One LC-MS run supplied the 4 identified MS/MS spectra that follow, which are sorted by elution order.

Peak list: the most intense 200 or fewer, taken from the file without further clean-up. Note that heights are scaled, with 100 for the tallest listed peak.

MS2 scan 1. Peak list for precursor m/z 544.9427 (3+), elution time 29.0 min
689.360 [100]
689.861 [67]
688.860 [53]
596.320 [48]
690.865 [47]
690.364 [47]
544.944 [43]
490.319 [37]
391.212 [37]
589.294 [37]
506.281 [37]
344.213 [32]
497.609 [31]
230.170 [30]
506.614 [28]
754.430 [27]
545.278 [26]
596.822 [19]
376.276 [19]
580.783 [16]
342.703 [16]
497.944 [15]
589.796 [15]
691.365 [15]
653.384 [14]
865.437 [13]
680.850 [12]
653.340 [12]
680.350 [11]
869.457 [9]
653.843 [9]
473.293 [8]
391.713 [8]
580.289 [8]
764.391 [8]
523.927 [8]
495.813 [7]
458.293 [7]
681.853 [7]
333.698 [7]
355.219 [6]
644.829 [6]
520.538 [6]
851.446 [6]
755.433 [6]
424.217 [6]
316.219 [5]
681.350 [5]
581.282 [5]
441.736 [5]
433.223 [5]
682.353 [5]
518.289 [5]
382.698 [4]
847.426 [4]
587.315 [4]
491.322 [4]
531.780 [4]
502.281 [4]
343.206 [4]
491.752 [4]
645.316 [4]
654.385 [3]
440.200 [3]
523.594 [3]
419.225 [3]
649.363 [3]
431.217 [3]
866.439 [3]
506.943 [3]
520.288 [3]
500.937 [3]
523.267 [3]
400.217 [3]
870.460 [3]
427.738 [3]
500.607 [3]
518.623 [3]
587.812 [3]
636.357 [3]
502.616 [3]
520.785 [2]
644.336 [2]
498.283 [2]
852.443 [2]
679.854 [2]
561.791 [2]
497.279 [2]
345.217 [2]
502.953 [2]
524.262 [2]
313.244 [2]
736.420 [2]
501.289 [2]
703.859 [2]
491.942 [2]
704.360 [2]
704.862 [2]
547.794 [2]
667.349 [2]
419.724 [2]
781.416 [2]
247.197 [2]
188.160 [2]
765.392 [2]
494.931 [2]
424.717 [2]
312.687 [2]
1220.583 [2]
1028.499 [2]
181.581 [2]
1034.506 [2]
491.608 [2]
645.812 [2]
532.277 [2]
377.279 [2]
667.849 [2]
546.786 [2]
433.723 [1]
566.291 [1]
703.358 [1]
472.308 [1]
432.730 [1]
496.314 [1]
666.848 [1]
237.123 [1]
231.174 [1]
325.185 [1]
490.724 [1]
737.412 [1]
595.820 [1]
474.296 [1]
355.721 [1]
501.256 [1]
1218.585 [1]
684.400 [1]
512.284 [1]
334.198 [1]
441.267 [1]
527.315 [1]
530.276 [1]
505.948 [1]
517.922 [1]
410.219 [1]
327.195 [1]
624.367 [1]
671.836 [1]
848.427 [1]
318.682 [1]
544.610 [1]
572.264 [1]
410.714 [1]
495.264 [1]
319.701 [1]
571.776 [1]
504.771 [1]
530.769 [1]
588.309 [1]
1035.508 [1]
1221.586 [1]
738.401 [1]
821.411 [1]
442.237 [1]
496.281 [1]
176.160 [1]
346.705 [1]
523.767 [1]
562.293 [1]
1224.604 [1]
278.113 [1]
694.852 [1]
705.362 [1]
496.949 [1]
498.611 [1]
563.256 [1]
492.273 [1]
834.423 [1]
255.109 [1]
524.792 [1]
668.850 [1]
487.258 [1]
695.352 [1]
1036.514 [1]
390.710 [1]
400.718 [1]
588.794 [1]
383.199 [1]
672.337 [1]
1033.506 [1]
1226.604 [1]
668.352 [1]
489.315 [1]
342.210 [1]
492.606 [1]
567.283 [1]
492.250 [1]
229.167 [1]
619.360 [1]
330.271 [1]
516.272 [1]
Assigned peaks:
y1 +K(+229.16)	376.28
y2 +N	490.32
y3 +Y	653.38
y3++	327.20
y4 +T	754.43
y5 +D	869.46
b1 +(+229.16)-N	344.21
b2 +P	441.27
b5++ +S(+79.97)RD	440.20
b6++ +T	490.72
y2-H2O	472.31
y2-NH3	473.29
y3-NH3	636.36
y3-NH3++	318.68
y4-H2O	736.42
y5-H2O	851.45
y6-NH3++	504.77
y7-H3PO4++	547.79
y8-H3PO4++	596.32
b4-H3PO4++	333.70
b5-H3PO4	781.42
b5-H3PO4++	391.21
b6-H3PO4++	441.74
b7-H3PO4++	523.27
b7-H2O++	563.26
b8-H3PO4++	580.29
a1	316.22
prec-H3PO4+++	512.28
prec+++	544.94
tag ion	230.17
tag ion iso1	231.17
b4-H3PO4++ iso1	334.20
b1 iso1	345.22
y1 iso1	377.28
b5-H3PO4++ iso1	391.71
b6-H3PO4++ iso1	442.24
y2-NH3 iso1	474.30
y2 iso1	491.32
b7-H3PO4++ iso1	523.77
prec+++ iso1	545.28
y8-H3PO4++ iso1	596.82
y3 iso1	654.39
y4 iso1	755.43
y5-H2O iso1	852.44
y5 iso1	870.46
Suggested sequence: (+229.16)-NPS(+79.97)RDTYNK(+229.16) - near certain
Modifications: a TMT 6/10/11-plex tag on the N-terminus, phosphorylation on S3 and a TMT 6/10/11-plex tag on K9
Precursor error: -0.7 ppm

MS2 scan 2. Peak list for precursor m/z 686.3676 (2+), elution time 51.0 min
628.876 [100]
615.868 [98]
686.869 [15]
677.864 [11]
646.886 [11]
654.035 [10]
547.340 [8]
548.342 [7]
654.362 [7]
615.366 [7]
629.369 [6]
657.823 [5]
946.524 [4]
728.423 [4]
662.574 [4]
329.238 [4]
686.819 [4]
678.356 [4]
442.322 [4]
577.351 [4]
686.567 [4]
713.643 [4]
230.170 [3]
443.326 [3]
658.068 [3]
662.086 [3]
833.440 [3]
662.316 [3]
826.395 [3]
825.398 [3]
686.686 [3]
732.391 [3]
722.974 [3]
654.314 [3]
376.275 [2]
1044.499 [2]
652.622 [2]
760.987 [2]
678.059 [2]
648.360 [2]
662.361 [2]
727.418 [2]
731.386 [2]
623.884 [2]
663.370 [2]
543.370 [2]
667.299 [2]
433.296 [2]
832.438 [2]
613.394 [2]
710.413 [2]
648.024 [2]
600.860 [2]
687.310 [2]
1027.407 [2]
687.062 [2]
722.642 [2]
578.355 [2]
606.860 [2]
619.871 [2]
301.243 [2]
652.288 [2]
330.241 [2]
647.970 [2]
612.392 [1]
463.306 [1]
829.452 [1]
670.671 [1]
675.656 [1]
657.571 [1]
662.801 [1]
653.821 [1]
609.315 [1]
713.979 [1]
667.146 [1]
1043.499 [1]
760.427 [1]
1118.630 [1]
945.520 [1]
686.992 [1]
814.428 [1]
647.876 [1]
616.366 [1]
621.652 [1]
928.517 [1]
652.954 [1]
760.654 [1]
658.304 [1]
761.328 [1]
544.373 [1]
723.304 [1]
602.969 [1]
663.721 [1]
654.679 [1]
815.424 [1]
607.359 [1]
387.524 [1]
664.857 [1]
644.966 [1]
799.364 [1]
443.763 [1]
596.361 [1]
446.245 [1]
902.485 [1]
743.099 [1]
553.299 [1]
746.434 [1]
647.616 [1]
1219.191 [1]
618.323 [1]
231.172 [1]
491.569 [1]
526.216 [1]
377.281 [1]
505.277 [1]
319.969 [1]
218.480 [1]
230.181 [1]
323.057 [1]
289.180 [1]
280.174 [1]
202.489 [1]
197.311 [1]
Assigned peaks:
y1 +K(+229.16)	376.28
y2 +G	433.30
y3 +N	547.34
y4 +D	662.36
y7 +ITS(+79.97)	1043.50
b1 +(+229.16)-V	329.24
b2 +I	442.32
b3 +T	543.37
b5 +S(+79.97)D	825.40
y5-H3PO4	731.39
y6-H3PO4	832.44
y7-H3PO4	945.52
b4-H3PO4	612.39
b5-H3PO4	727.42
a1	301.24
tag ion	230.17
tag ion iso1	231.17
b1 iso1	330.24
y1 iso1	377.28
b3 iso1	544.37
b5 iso1	826.40
Suggested sequence: (+229.16)-VITS(+79.97)DNGK(+229.16) - very likely
Modifications: a TMT 6/10/11-plex tag on the N-terminus, phosphorylation on S4 and a TMT 6/10/11-plex tag on K8
Precursor error: -0.4 ppm

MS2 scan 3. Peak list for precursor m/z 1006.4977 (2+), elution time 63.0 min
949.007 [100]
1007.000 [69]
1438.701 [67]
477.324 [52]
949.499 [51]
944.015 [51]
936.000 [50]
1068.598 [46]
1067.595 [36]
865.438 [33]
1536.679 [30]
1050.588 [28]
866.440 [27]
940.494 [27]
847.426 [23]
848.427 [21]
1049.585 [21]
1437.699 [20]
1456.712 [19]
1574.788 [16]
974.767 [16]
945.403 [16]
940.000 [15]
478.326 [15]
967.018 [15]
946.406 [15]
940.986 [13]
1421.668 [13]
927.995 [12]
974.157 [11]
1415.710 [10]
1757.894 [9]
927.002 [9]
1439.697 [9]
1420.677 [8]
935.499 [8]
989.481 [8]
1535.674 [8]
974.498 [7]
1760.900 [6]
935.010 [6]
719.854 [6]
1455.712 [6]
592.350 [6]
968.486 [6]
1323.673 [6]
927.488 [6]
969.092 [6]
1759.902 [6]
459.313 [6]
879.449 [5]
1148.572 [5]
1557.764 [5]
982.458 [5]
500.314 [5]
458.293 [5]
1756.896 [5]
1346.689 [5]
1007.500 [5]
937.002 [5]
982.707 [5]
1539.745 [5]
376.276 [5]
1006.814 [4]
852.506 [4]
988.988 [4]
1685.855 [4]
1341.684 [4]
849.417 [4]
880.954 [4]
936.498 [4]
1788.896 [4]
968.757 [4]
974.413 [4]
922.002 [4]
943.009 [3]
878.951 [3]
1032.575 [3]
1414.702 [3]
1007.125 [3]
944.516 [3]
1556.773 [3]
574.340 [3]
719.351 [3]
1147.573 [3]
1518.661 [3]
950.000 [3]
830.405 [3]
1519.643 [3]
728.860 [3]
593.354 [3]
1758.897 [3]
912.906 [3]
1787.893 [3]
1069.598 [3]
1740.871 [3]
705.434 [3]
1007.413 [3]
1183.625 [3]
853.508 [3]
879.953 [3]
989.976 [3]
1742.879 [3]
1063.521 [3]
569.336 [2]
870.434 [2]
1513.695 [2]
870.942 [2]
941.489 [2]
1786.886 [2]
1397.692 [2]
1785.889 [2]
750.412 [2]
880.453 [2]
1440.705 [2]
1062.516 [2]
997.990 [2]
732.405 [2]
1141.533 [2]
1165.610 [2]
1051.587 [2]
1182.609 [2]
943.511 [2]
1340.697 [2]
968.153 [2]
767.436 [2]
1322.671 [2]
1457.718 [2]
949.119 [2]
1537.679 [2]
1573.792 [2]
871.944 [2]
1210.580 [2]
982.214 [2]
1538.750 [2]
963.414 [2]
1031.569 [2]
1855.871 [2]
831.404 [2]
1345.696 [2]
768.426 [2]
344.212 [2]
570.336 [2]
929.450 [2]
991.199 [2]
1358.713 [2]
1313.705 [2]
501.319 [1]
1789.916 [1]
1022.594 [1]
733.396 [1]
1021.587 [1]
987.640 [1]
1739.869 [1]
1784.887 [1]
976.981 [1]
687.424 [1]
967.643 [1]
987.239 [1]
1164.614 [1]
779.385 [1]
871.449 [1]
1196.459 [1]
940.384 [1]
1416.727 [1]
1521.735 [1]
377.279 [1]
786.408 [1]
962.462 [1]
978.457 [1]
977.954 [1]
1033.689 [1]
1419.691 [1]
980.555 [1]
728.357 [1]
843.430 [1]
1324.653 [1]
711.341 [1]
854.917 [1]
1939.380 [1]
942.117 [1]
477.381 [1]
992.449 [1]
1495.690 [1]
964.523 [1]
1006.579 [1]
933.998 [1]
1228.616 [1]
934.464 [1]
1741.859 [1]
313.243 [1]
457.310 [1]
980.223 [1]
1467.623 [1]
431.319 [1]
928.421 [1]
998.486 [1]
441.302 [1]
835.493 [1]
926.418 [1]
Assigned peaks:
y1 +K(+229.16)	376.28
y2 +T	477.32
y3 +D	592.35
y4 +I	705.43
y5 +F	852.51
y6 +Q	980.56
y7 +S	1067.60
y9 +YD	1345.70
b1 +(+229.16)-N	344.21
b2 +R	500.31
b5 +S(+79.97)YD	945.40
b10	1535.67
y2-H2O	459.31
y3-H2O	574.34
y4-H2O	687.42
y7-H2O	1049.59
y8-H2O	1164.61
y10-H3PO4	1414.70
b3-H3PO4	569.34
b4-H3PO4	732.41
b5-H3PO4	847.43
b6-H3PO4	934.46
b7-H3PO4	1062.52
b9-H3PO4	1322.67
b10-H3PO4	1437.70
b10-H3PO4++	719.35
b11-H3PO4	1538.75
prec-NH3++	997.99
y1 iso1	377.28
y2 iso1	478.33
b2 iso1	501.32
b3-H3PO4 iso1	570.34
y3 iso1	593.35
b5-H3PO4 iso1	848.43
y5 iso1	853.51
b5 iso1	946.41
prec-NH3++ iso1	998.49
b7-H3PO4 iso1	1063.52
y7 iso1	1068.60
y7 iso2	1069.60
Suggested sequence: (+229.16)-NRS(+79.97)YDSQFIDTK(+229.16) - very likely; alternatively (+229.16)-NRSYDS(+79.97)QFIDTK(+229.16) - long shot
Modifications: a TMT 6/10/11-plex tag on the N-terminus, phosphorylation on S3 and a TMT 6/10/11-plex tag on K12
Precursor error: -0.5 ppm

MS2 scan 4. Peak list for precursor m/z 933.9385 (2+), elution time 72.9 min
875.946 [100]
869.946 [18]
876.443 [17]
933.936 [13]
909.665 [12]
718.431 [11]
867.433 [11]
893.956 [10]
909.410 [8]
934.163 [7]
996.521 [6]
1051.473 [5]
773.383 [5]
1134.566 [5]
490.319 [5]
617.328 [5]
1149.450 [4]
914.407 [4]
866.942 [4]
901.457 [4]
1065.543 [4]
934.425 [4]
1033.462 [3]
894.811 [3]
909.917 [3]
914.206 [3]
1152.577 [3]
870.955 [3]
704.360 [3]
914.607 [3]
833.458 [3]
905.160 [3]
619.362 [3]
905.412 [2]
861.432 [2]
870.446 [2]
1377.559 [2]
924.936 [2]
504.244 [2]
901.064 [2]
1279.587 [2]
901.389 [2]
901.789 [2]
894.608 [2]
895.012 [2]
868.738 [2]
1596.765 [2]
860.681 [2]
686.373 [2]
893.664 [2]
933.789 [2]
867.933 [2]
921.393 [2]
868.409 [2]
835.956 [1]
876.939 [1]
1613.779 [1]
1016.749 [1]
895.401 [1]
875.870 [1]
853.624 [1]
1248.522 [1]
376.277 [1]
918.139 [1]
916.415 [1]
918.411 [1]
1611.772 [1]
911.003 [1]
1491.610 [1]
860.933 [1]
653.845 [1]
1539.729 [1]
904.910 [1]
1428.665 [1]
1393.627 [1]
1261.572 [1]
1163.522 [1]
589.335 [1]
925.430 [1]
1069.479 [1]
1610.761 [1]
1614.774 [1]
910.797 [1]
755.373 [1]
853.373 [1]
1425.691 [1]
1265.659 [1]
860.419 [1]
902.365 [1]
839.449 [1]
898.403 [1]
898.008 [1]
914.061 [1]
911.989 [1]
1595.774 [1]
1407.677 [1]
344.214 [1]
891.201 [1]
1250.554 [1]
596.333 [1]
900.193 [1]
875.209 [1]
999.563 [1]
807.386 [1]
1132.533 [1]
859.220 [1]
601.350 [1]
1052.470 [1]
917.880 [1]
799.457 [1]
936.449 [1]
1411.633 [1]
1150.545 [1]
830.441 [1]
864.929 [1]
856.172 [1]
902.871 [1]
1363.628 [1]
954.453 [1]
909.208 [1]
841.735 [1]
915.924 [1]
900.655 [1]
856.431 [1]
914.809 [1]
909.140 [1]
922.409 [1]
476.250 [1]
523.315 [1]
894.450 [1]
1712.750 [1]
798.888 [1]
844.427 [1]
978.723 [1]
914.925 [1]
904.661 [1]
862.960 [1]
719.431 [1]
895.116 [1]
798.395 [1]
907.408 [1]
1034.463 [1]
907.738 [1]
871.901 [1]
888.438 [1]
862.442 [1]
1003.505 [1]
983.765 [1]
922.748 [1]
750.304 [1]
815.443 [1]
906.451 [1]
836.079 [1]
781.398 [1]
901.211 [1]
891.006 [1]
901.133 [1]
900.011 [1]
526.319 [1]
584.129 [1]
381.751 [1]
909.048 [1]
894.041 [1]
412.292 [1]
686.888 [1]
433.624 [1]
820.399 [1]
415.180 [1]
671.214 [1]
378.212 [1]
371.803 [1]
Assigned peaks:
y1 +K(+229.16)	376.28
y2 +N	490.32
y3 +E	619.36
y4 +V	718.43
y5 +D	833.46
y6 +Y	996.52
y7 +S(+79.97)	1163.52
y8 +S	1250.55
y9 +L	1363.63
b1 +(+229.16)-N	344.21
b2 +C(+57.02)	504.24
b3 +L	617.33
b4 +S	704.36
b7 +S(+79.97)YD	1149.45
b8 +V	1248.52
b9 +E	1377.56
b10 +N	1491.61
y3-H2O	601.35
y5-H2O	815.44
y7-H3PO4	1065.54
y8-H3PO4	1152.58
y9-H3PO4	1265.66
y10-H3PO4	1425.69
b5-H3PO4	773.38
b6-H3PO4	936.45
b7-H3PO4	1051.47
b8-H3PO4	1150.55
b9-H3PO4	1279.59
b10-H3PO4	1393.63
a2	476.25
a3	589.34
prec-H2O++	924.94
prec++	933.94
y4 iso1	719.43
prec-H2O++ iso1	925.43
b7-H3PO4 iso1	1052.47
Suggested sequence: (+229.16)-NC(+57.02)LSS(+79.97)YDVENK(+229.16) - near certain
Modifications: a TMT 6/10/11-plex tag on the N-terminus, carbamidomethylation on C2, phosphorylation on S5 and a TMT 6/10/11-plex tag on K11
Precursor error: -0.6 ppm

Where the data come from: The biological material was derived from Plasmodium falciparum 3D7. Experimental condition: strain: 3D7 DiCre PP7-HA:loxP; material: schizonts (saponin-lysed parasite pellet); medium: RPMI 1640 with Albumax II in human erythrocytes; extract: SMOAC phosphopeptide enrichment, basic reversed-phase fractionation; tmt channels: vehicle (DMSO) vs rapamycin-induced PP7 disruption, 5 each; fraction: fraction 4. Digestion: trypsin. Spectra were acquired by CID fragmentation; the instrument was Orbitrap Eclipse.